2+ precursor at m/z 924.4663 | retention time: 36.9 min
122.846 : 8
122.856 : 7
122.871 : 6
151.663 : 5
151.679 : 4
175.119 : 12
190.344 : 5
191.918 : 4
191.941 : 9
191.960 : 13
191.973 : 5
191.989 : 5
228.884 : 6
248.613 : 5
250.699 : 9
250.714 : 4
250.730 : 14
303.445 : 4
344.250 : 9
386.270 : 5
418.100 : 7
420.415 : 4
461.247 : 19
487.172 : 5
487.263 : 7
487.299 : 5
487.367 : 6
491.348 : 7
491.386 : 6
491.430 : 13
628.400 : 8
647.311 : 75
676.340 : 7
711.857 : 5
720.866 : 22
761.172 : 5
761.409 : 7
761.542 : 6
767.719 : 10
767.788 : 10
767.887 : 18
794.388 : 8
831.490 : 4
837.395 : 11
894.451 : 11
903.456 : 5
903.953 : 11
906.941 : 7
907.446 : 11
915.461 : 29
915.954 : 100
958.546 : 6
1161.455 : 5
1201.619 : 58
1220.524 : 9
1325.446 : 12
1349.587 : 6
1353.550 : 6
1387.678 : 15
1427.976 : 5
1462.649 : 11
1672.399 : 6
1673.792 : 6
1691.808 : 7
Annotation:
prec-NH3²⁺: 915.95
y(6): 647.31
b(9): 1201.62
prec-H2O²⁺: 915.46
b(12)-H2O²⁺: 720.87
y(4): 461.25
b(11): 1387.68
y(1): 175.12
b(14)²⁺: 837.40
y(14): 1462.65
y(12): 1220.52
b(3): 628.40
b(14): 1673.79
y(13): 1349.59
b(6): 958.55
b(1): 386.27
Peptide call: [TMT6plex]-RLEAMQAGDGEAQSR (prob. 0.99)
PTMs: a TMT 6/10/11-plex tag on the N-terminus
Formula: C71[13C]4H127N24[15N]O27S
Precursor mass error: +1.2 ppm
Backbone bonds with an ion: 7 of 14
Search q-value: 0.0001
Measured neutral mass: 1846.918 Da
Order not fixed by the main ion series: A4-Q6, A7-D9, G10-E11, A12-S14

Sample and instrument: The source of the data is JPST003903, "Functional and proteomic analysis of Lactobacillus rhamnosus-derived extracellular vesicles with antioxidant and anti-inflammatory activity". This sample is of Lacticaseibacillus rhamnosus origin. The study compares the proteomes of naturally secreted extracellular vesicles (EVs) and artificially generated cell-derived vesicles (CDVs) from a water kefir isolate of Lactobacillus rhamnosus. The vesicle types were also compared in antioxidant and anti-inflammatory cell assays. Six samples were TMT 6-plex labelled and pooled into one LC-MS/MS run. The sample: strain: BS-Pro-8 (KCTC 15876BP); material: bacterial vesicles (extracellular vesicles and cell-derived vesicles, pooled); method: TMT 6-plex, nano-LC C18, Orbitrap Exploris 480; tmt channels: extracellular vesicles and cell-derived vesicles. The protein sample was treated with trypsin for digestion. Fragmentation mode: HCD.